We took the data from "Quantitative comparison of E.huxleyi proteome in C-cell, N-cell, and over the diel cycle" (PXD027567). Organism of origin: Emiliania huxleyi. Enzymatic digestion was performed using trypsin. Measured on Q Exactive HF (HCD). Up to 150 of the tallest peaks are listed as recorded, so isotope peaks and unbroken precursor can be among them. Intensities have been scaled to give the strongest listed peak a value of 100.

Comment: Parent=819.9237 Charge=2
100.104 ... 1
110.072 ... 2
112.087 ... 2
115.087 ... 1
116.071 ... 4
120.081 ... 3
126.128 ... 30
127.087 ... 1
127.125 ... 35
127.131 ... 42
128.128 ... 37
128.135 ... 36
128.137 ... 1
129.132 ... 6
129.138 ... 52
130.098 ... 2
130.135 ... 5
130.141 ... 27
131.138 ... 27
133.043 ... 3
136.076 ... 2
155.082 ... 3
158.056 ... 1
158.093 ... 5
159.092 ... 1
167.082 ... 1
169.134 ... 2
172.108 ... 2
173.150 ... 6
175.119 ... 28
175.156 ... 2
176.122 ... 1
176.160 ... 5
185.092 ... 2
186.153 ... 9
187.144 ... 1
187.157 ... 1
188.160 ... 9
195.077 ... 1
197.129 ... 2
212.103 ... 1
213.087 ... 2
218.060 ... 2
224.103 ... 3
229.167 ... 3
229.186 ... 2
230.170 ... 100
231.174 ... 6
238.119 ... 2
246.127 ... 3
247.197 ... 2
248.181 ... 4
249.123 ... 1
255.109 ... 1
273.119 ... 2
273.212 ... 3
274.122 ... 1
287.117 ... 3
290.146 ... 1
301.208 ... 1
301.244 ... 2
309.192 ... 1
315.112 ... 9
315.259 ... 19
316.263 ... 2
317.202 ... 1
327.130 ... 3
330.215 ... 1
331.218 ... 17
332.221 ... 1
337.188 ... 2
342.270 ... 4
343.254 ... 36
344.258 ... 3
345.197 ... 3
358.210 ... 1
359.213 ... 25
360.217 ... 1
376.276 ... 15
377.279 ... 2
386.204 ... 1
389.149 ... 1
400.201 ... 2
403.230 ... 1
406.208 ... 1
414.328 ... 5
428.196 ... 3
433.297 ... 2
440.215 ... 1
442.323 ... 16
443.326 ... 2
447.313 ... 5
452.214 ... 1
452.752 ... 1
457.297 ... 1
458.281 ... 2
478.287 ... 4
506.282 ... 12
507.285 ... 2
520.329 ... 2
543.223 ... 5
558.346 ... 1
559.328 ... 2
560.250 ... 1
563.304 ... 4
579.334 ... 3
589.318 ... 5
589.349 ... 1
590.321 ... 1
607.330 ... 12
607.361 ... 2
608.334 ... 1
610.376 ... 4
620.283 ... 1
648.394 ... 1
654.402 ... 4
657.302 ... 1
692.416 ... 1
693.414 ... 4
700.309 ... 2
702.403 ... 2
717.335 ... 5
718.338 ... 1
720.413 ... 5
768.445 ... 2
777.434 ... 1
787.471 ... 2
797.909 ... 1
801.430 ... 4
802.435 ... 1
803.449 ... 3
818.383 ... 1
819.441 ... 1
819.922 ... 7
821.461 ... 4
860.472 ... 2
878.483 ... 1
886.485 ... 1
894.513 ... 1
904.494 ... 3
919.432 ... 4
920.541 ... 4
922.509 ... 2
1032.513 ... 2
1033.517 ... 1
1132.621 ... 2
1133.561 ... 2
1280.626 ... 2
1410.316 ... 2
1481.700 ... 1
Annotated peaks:
- 230.170: whole tag
- 129.138: tag reporter
- 127.131: tag reporter
- 128.128: tag reporter
- 128.135: tag reporter
- 127.125: tag reporter
- 126.128: tag reporter
- 175.119: y1+
- 130.141: tag reporter
- 131.138: tag reporter
- 359.213: b1+
- 331.218: a1+
- 607.330: b3+
- 506.282: b2+
- 315.112: int(PGC[+57.0215])
- 819.922: precursor++
- 231.174: whole tag iso1
- 129.132: tag reporter
- 158.093: y1-NH3+
- 720.413: b4+
- 130.135: tag reporter
- 717.335: y6+
- 543.223: int(PGC[+57.0215]LD)
- 589.318: b3-H2O+
- 478.287: a2+
- 919.432: y8+
- 579.334: a3+
- 120.081: immonium F
- 803.449: b5-H2O+
- 904.494: b6-H2O+
- 133.043: immonium C(cam)
- 428.196: int(PGC[+57.0215]L)
- 273.119: y2-NH3+
- 1032.513: y9+
- 112.087: immonium R-NH3
- 922.509: b6+
- 702.403: b4-H2O+
- 700.309: y6-NH3+
- 1280.626: y11+
- 507.285: b2+ iso1
- 1133.561: y10+
- 274.122: y2-NH3+ iso1
- 389.149: int(C[+57.0215]LD)
- 290.146: y2+
- 360.217: b1+ iso1
- 718.338: y6+ iso1
- 608.334: b3+ iso1
- 1033.517: y9+ iso1
- 176.122: y1+ iso1
- 403.230: y3+
- 590.321: b3-H2O+ iso1
- 692.416: a4+
- 332.221: a1+ iso1
- 620.283: y5+
- 894.513: a6+
- 128.137: tag reporter
- 386.204: y3-NH3+
Candidates, best first: {"[+229.1629]-EFTLTTPGC[+57.0215]LDR": "very high, 99%"}
Mods: a TMT 6/10/11-plex tag on the N-terminus and carbamidomethylation on C9 | Calculated monoisotopic mass: 1637.8286 Da | Cleavages seen: 9 of 11 | From protein: 2-dehydro-3-deoxyphosphogluconate aldolase (EMIHUDRAFT_435466, R1ELP3) | Position in protein: 53-64 | Cleavage: one end was not made by the enzyme | Order not fixed by the main ion series: G8-C9